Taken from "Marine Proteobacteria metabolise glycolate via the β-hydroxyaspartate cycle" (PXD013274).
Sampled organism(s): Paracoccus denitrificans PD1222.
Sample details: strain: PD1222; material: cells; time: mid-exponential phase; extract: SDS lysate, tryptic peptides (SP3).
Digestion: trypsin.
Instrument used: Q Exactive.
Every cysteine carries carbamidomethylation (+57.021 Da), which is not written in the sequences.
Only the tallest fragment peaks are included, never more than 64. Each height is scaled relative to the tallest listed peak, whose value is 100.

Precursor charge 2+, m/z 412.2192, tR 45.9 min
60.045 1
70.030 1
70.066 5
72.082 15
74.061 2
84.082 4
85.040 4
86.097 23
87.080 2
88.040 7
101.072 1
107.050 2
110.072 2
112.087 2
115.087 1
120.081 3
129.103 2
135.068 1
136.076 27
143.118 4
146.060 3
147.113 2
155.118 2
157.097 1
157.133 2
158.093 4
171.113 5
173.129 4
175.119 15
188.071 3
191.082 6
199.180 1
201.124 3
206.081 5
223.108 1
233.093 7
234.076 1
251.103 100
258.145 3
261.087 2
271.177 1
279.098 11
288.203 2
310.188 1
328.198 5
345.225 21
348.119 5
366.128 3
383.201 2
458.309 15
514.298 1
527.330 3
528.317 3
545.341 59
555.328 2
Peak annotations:
251.103	a2
545.341	y5
136.076	imm(Y)
86.097	imm(L/I)
345.225	y3
175.119	y1
458.309	y4
279.098	b2
88.040	a1
348.119	b3-H2O
328.198	y3-NH3
171.113	int. LG
158.093	y1-NH3
143.118	int. LG-CO
173.129	int. SL-CO
258.145	int. SLG
201.124	int. SL
527.330	y5-H2O
528.317	y5-NH3
366.128	b3
261.087	b2-H2O
112.087	imm(R-NH3)
288.203	y2
271.177	y2-NH3
60.045	imm(S)
Suggested sequence: DYSLGLR
How sure: 0.99
Chemical formula: C36H58N10O12
Error: +0.3 ppm
Matched intensity: 79%
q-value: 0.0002
Protein match: Surface antigen (D15) (Pden_2679, A1B5H2)
Organism: Paracoccus denitrificans
Residues whose order the peaks leave open: D1-Y2